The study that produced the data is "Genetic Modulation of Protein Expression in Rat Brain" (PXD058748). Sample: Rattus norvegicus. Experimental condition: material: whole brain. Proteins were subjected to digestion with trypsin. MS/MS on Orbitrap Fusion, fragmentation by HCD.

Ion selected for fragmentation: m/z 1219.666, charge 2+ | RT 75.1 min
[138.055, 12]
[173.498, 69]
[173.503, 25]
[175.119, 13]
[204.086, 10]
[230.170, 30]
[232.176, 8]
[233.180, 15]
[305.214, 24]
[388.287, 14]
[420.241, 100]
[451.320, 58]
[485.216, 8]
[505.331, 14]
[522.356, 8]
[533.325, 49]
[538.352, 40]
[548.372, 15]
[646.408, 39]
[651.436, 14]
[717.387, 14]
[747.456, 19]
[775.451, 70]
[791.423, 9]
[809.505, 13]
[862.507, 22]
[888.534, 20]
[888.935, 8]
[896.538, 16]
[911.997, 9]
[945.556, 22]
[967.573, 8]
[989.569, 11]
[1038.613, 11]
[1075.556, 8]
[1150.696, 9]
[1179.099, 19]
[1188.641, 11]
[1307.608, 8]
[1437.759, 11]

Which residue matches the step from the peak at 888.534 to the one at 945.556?
A gap of 57.022 fits glycine (G), residue mass 57.021.

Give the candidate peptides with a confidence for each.
[TMTpro]-DILELGGPEGDAASGTISK[TMTpro]
How sure: 99%

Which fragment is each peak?
y1 (451.320), y2 (538.352), y3 (651.436), y5 (809.505), y6 (896.538), y7 (967.573), y8 (1038.613), b1 (420.241), b2 (533.325), b3 (646.408), b4 (775.451), b5 (888.534), b6 (945.556), a2 (505.331), a4 (747.456), whole tag (305.214)

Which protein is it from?
DNA methyltransferase 1-associated protein 1 (Dmap1, F7FQE3), residues 9 to 27 (shared; other genes: 1).

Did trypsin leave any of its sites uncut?
Missed sites: 0.